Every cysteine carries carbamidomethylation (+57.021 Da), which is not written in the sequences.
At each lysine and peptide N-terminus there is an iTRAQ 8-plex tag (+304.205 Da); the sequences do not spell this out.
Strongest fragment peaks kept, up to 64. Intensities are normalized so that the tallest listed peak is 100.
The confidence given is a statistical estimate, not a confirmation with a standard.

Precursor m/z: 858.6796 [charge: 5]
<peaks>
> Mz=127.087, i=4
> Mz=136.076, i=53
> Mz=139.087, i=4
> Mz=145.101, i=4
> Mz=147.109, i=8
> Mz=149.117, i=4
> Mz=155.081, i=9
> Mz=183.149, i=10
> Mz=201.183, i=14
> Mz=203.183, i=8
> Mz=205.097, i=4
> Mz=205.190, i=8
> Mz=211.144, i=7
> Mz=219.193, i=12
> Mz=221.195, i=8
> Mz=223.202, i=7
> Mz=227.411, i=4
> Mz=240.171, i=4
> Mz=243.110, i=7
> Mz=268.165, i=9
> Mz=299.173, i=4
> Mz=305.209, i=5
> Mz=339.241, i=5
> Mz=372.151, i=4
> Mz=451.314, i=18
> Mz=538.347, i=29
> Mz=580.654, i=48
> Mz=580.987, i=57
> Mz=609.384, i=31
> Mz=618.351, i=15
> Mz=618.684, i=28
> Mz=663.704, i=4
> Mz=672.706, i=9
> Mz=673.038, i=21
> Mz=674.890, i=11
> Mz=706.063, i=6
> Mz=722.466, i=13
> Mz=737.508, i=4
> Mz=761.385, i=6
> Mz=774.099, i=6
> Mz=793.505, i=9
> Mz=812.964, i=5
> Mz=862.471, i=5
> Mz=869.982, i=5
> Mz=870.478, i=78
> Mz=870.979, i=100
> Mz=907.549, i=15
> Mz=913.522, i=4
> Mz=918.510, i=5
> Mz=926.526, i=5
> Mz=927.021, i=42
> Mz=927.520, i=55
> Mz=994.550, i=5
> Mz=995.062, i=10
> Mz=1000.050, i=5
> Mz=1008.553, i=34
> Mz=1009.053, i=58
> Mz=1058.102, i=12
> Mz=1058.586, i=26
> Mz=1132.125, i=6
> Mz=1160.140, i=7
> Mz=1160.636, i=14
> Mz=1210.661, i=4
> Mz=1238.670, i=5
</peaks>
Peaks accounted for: b9(2+)+i (870.979) | b9(2+) (870.478) | b11(2+)+i (1009.053) | b9(3+)+i (580.987) | y15-18(2+) (927.520) | imm(Y) (136.076) | b9(3+) (580.654) | b10(2+) (927.021) | b11(2+) (1008.553) | y3 (609.384) | y2 (538.347) | b10(3+)+i (618.684) | y1 (451.314) | y6 (907.549) | b10(3+) (618.351) | b14(2+)+i (1160.636) | y4 (722.466) | b6(2+) (674.890) | internal-PL-28 (183.149) | b11(3+) (672.706) | y5 (793.505) | internal-GP (155.081) | internal-GPL (268.165) | b14(2+) (1160.140) | internal-PL (211.144) | internal-NQ (243.110) | b10-17(2+) (918.510) | b8(2+) (812.964) | internal-FG (205.097) | internal-GP-28 (127.087) | y20-17(2+) (1210.661) | internal-NQE (372.151) | b1 (737.508) | internal-INA (299.173)
Assignment: KNPREDYLDIYVFGVGPLVNQENINALASK - high
Modified residues: only the fixed ones; Calculated mass: 4288.3624 Da; Bond coverage: 13 of 29; Observed mass: 4288.362 Da; Order taken from the database: N2-D6, Y7-L8, V12-G14, V15-I24

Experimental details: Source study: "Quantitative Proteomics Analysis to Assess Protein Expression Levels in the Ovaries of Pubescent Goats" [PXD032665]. The origin of the sample is Capra hircus. Sample conditions: strain: Anhui white goat; material: ovary; itraq mix: prepubertal and pubertal ovaries. The protease used was trypsin. Spectra from Q Exactive HF.